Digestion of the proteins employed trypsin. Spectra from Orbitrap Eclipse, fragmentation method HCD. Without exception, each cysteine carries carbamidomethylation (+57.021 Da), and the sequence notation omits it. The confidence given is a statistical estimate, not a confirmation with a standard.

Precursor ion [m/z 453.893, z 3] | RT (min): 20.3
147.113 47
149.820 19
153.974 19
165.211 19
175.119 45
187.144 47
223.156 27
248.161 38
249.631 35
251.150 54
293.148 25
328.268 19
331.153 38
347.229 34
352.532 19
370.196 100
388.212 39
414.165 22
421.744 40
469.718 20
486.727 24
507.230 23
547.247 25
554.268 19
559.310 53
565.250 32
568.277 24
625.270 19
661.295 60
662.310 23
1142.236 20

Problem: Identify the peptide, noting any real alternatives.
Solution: HLHPGGSDPDVTK, probability 99%

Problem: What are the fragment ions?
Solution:
y1	147.11
a2	223.16
y2	248.16
b2	251.15
y3	347.23
b3-H2O	370.20
b3	388.21
internal PGGSD	414.17
b10++	507.23
y5	559.31

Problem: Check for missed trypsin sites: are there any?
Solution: No site was missed.

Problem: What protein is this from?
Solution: Small kinetochore-associated protein (Knstrn, A0A9J7G673), residues 122 to 134 (not unique: other genes encoding it, 2).